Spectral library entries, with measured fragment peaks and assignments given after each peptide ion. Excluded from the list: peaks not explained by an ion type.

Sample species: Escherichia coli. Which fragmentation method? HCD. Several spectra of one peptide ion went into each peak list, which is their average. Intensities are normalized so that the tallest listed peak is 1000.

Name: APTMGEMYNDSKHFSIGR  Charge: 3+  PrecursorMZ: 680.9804
- [141.103,537] <a2+>
- [169.098,466] <b2+>
- [171.114,241] <int IG>
- [173.129,48] <int SI-CO>
- [175.120,223] <y1+>
- [181.098,139] <int PT-H2O>
- [187.072,71] <int GE>
- [199.109,272] <int PT>
- [201.124,77] <int SI>
- [205.101,161] <int TM-CO>
- [216.135,82] <int SK>
- [232.141,208] <y2+>
- [233.096,89] <int TM>
- [252.135,160] <b3-H2O+>
- [270.146,400] <b3+>
- [345.225,79] <y3+>
- [358.697,297] <y6++>
- [432.259,329] <y4+>
- [466.260,170] <y8++>
- [579.328,472] <y5+>
- [580.797,133] <y10++>
- [657.303,438] <y17+++>
- [662.329,287] <y11++>
- [716.387,628] <y6+>
- [727.849,387] <y12++>
- [783.364,69] <y13-H2O++>
- [792.370,174] <y13++>
- [811.874,70] <y14-H2O++>
- [812.370,147] <y14-NH3++>
- [820.882,1000] <y14++>
- [844.479,94] <y7+>
- [877.891,105] <y15-NH3++>
- [886.401,671] <y15++>
- [927.918,87] <y16-H2O++>
- [928.420,125] <y16-NH3++>
- [931.511,253] <y8+>
- [936.926,663] <y16++>
- [1046.542,147] <y9+>
- [1160.586,228] <y10+>
- [1323.649,168] <y11+>
Reliability: 99%

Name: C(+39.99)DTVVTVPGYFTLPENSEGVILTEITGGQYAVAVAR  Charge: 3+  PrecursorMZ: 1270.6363
- [155.081,44] <int PG>
- [175.119,108] <y1+>
- [246.155,158] <y2+>
- [345.224,30] <y3+>
- [360.083,110] <b3+>
- [416.261,165] <y4+>
- [431.157,335] <a4+>
- [441.142,283] <b4-H2O+>
- [459.155,1000] <b4+>
- [465.212,124] <int PGYF>
- [515.331,61] <y5+>
- [558.223,268] <b5+>
- [566.263,54] <int PGYFT>
- [641.260,892] <b6-H2O+>
- [659.271,184] <b6+>
- [740.328,281] <b7-H2O+>
- [749.427,48] <y7+>
- [934.494,39] <y9+>
- [991.532,267] <y10+>
- [1092.569,249] <y11+>
- [1205.652,126] <y12+>
- [1334.715,49] <y13+>
- [1435.736,67] <y14+>
- [1526.769,151] <y29++>
- [1548.826,116] <y15+>
- [1549.810,53] <y15+ M+1>
Reliability: 99%